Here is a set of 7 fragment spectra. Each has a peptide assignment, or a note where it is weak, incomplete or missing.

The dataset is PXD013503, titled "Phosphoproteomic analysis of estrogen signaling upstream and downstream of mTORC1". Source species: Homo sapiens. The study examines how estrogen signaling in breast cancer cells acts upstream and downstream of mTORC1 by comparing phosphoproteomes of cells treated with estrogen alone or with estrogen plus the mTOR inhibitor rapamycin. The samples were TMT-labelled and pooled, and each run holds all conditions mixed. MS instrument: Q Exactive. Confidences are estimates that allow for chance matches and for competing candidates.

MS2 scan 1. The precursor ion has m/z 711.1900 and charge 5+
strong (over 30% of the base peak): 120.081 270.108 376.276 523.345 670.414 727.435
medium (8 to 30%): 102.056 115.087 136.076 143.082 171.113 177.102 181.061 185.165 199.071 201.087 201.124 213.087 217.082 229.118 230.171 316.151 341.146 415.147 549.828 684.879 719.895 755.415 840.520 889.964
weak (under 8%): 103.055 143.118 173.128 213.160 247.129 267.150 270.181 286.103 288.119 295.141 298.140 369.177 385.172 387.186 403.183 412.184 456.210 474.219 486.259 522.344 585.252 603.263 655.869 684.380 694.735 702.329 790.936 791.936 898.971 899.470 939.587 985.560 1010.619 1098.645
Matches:
#1 [TMT6plex]-RTGPAATTLPDGAAAESLVESSEVAVIGFFK[TMT6plex] as its M+2 isotope (prob. 99%)
Modifications: a TMT 6/10/11-plex tag on the N-terminus and a TMT 6/10/11-plex tag on K31
Elemental formula: C153[13C]8H259N37[15N]2O50
Share of listed intensity explained: 90%
Peaks accounted for: immonium E = 102.056, internal AA-CO = 115.087, immonium F = 120.081, internal AA = 143.082, internal VA-CO = 143.118, internal VA = 171.113, internal SL-CO = 173.128, internal LV-CO = 185.165, internal ES-H2O = 199.071, internal AE = 201.087, internal SL = 201.124, internal PD = 213.087, internal LV = 213.160, internal ES = 217.082, internal VE = 229.118, tag ion = 230.171, internal FF-CO = 267.150, internal PDG = 270.108, internal VAV = 270.181, internal AES = 288.119, internal FF = 295.141, internal VES-H2O = 298.140, internal VES = 316.151, internal PDGA = 341.146, y1 = 376.276, internal SEVA = 387.186, internal VESS = 403.183, internal PDGAA = 412.184, y2 = 523.345, b9++ = 549.828, b11++ = 655.869, y3 = 670.414, b12++ = 684.380, b12++ isotope = 684.879, b13++ = 719.895, y4 = 727.435, b14++ = 755.415, b15++ = 790.936, y5 = 840.520, b17-H2O++ = 889.964, b17++ = 898.971, b17++ isotope = 899.470, y6 = 939.587, b8 = 985.560, y7 = 1010.619, b9 = 1098.645

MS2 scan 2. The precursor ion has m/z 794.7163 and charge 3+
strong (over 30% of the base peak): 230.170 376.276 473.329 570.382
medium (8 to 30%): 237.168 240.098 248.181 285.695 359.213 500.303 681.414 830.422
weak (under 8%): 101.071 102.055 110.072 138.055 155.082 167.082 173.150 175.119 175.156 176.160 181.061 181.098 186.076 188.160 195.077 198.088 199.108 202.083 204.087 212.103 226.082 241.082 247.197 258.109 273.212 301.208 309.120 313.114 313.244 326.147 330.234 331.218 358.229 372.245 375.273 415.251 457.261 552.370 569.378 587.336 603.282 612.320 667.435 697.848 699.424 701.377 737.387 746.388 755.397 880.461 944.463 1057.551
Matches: unassigned

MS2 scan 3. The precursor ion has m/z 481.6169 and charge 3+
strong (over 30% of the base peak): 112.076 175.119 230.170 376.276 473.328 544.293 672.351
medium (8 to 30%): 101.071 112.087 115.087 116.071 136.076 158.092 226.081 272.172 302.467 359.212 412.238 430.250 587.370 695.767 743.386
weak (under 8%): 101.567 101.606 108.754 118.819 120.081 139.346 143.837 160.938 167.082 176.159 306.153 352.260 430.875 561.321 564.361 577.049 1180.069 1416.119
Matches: no reliable match

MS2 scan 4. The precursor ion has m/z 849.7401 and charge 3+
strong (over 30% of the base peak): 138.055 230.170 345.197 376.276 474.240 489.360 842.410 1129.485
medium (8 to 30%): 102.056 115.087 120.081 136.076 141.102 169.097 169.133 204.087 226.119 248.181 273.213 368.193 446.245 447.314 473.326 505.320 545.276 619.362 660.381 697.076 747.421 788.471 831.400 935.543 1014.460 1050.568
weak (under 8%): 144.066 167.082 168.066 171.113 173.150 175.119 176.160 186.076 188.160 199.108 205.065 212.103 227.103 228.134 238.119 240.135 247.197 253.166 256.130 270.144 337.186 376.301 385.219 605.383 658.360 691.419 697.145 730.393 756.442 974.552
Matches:
#1 [TMT6plex]-DEALS[Phospho]DGDDLRDFPSDLK[TMT6plex] as its M+1 isotope (prob. 99%)
Modifications: a TMT 6/10/11-plex tag on the N-terminus, phosphorylation on S5 and a TMT 6/10/11-plex tag on K18
Elemental formula: C100[13C]8H171N24[15N]2O42P
Share of listed intensity explained: 59%
Peaks accounted for: immonium E = 102.056, immonium F = 120.081, tag ion = 230.170, b1 = 345.197, y1 = 376.276, internal DLR = 385.219, a2 = 446.245, b2 = 474.240, y2 = 489.360, b3 = 545.276, b4 = 658.360, y9++ = 660.381, y4 = 691.419, y5 = 788.471, b6-H3PO4 = 842.410, y6 = 935.543, b8-H3PO4 = 1014.460, y7 = 1050.568, b9-H3PO4 = 1129.485

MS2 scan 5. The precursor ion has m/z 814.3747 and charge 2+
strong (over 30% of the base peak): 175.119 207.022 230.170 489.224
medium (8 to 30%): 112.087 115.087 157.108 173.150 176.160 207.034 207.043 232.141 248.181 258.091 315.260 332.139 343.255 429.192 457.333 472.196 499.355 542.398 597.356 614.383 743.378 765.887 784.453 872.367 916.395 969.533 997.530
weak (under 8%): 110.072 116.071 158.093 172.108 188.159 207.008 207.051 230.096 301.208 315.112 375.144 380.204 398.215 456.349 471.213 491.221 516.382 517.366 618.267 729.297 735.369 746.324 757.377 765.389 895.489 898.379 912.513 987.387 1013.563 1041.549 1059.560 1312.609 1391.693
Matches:
#1 [TMT6plex]-IRDTS[Phospho]QEPC[Carbamidomethyl]GR (prob. 75%)
#2 [TMT6plex]-IRDT[Phospho]SQEPC[Carbamidomethyl]GR (prob. 25%)
The fragments leave the site open.
Peaks accounted for, assuming the first: immonium R-NH3 = 112.087, y1-H2O = 157.108, y1-NH3 = 158.093, y1 = 175.119, internal PC[Carbamidomethyl]-CO = 230.096, tag ion = 230.170, y2 = 232.141, internal PC[Carbamidomethyl] = 258.091, internal PC[Carbamidomethyl]G = 315.112, a1 = 315.260, b1 = 343.255, y3-NH3 = 375.144, y4-H2O = 471.213, y4-NH3 = 472.196, y4 = 489.224, b2 = 499.355, b3-NH3 = 597.356, b3 = 614.383, y5 = 618.267, y6-NH3 = 729.297, y6 = 746.324, prec-H3PO4++ = 765.389, prec-H3PO4++ isotope = 765.887, b5-H3PO4 = 784.453, b6-H3PO4 = 912.513, y8-H3PO4 = 916.395, b7-H3PO4 = 1041.549

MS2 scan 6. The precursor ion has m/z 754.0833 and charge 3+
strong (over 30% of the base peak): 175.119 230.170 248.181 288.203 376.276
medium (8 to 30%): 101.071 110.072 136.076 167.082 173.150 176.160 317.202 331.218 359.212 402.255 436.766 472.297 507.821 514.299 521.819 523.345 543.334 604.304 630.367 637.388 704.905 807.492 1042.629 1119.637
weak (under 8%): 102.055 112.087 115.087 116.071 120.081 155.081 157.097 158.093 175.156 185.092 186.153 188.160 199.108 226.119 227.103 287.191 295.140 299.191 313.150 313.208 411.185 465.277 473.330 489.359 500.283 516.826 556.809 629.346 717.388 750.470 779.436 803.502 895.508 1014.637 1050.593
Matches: unidentified

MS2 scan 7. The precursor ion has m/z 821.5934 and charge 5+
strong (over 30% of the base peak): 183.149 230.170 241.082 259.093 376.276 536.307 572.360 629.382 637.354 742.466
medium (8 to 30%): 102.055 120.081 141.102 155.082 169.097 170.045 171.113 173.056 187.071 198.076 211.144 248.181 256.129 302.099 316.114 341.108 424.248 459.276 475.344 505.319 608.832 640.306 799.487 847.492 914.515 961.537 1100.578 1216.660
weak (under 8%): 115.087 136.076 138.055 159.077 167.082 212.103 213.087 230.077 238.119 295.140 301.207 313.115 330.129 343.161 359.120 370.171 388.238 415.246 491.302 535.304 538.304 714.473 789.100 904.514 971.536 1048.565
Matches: unknown